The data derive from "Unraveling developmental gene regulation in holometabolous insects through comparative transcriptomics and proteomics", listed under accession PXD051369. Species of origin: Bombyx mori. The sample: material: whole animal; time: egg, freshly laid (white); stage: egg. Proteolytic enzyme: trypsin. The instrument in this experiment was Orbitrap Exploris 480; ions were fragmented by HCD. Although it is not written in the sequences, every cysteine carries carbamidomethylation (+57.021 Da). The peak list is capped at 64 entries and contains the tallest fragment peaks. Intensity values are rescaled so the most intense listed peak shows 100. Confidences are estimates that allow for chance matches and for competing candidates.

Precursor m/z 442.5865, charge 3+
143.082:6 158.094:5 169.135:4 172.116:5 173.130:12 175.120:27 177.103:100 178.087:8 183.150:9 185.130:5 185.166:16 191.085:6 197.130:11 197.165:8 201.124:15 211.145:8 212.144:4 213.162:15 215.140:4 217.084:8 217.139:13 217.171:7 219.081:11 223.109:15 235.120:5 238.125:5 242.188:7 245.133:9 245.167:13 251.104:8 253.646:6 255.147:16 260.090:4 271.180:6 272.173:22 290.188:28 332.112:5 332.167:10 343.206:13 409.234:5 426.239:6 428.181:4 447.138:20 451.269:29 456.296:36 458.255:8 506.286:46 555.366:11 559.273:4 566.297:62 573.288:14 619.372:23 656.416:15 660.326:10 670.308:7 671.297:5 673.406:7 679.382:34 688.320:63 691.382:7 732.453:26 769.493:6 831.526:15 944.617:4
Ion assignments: 175.12 y(1), 272.17 y(2), 409.23 y(3), 506.29 y(4), 253.65 y(4)(2+), 619.37 y(5), 732.45 y(6), 831.53 y(7), 944.62 y(8), 251.10 b(2), 158.09 y(1)-NH3, 255.15 y(2)-NH3, 245.13 y(4)-NH3(2+), 223.11 a(2), 332.17 int SML
Candidate sequences:
  YSMLVILPHPR - 0.99
Chemical formula: C62H100N16O14S | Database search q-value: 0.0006 | Protein match: Serpin-5 (692688, Q6Q2D5) | Residues: 241-251 | Observed mass: 1324.738 Da